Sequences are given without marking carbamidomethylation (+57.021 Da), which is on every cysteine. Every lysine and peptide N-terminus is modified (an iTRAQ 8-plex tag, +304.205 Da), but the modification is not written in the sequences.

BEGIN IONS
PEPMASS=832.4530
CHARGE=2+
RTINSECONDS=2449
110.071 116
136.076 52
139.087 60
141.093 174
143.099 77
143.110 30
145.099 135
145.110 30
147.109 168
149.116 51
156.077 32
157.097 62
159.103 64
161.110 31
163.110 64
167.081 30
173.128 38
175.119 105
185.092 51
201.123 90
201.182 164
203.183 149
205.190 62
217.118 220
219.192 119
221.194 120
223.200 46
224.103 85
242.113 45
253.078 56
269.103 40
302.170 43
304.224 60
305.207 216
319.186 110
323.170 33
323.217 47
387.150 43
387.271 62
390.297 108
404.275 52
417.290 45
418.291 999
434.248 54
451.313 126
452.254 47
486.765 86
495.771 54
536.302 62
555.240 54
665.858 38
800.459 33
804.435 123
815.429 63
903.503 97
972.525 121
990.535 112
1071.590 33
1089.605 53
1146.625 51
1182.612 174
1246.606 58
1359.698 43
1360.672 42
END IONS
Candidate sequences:
1) LPSSDVSVGTTVTP: 0.99
Modifications: only the fixed ones
Calculated mass: 1662.8983 Da
Precursor error: -4.1 ppm
Share of listed intensity explained: 35%
Cleavages seen: 7 of 13
Neutral mass: 1662.891 Da
Cleavage: one end was not made by the enzyme
Residues the ladder does not order: P2-D5, T10-V12, T13-P14
Matched peaks: 217.118: y2, 302.170: TTV internal, 387.150: PSSD internal, 390.297: a1, 418.291: b1, 804.435: b5, 903.503: b6, 972.525: b7-H2O, 990.535: b7, 1071.590: b8-H2O, 1089.605: b8, 1146.625: b9, 1246.606: y13

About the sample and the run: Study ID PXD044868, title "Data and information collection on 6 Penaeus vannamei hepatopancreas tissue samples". Material from Penaeus vannamei was analysed. The sample: material: hepatopancreas; treatment: white spot syndrome virus infection; time: 12 h post infection. The sample was digested using trypsin. Which instrument? Q Exactive HF.